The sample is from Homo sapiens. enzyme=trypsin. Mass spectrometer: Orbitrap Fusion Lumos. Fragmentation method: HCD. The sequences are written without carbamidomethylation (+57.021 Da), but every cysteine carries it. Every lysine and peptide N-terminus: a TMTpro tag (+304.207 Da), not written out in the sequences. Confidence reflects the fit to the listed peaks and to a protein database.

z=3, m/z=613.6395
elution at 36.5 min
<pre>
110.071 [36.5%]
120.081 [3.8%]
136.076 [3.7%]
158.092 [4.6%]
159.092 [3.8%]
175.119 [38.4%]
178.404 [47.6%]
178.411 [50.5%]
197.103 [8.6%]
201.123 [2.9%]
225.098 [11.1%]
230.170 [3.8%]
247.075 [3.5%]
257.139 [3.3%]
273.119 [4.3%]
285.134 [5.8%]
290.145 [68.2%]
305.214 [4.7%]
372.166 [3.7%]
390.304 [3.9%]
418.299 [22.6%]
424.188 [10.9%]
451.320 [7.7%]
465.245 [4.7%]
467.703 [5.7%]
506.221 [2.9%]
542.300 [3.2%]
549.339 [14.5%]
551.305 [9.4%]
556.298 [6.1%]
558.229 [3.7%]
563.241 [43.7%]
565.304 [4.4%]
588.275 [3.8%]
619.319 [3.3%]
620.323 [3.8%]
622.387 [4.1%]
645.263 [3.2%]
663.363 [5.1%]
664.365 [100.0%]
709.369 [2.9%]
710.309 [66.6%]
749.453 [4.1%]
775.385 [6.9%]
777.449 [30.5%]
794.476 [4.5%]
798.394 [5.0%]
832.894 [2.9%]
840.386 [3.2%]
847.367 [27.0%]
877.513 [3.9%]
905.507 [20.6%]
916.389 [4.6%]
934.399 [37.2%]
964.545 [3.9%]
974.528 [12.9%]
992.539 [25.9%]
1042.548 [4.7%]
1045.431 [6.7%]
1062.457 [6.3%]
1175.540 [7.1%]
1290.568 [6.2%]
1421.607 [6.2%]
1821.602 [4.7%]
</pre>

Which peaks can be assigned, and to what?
[(110.071, "immonium H"), (120.081, "immonium F"), (158.092, "y(1)-NH3"), (175.119, "y(1)"), (197.103, "int(SH-CO)"), (225.098, "int(SH)"), (247.075, "int(MD)"), (257.139, "int(HF-CO)"), (273.119, "y(2)-NH3"), (285.134, "int(HF)"), (290.145, "y(2)"), (305.214, "whole tag"), (372.166, "int(SHF)"), (390.304, "a(1)"), (418.299, "b(1)"), (424.188, "y(7)++"), (467.703, "y(8)++"), (506.221, "y(4)"), (549.339, "b(2)"), (556.298, "b(7)-H2O++"), (563.241, "y(5)"), (565.304, "b(7)++"), (588.275, "y(10)++"), (664.365, "b(3)"), (710.309, "y(6)"), (749.453, "a(4)"), (775.385, "b(11)++"), (777.449, "b(4)"), (832.894, "b(12)++"), (847.367, "y(7)"), (877.513, "a(5)"), (905.507, "b(5)"), (916.389, "y(8)-H2O"), (934.399, "y(8)"), (964.545, "a(6)"), (974.528, "b(6)-H2O"), (992.539, "b(6)"), (1045.431, "y(9)-NH3"), (1062.457, "y(9)"), (1175.540, "y(10)"), (1290.568, "y(11)"), (1421.607, "y(12)")]

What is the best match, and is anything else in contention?
LMDLQSHFGTDDR, probability 99%

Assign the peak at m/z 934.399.
What appears at m/z 934.399 is y(8), namely the last 8 residues (SHFGTDDR), charge 1+.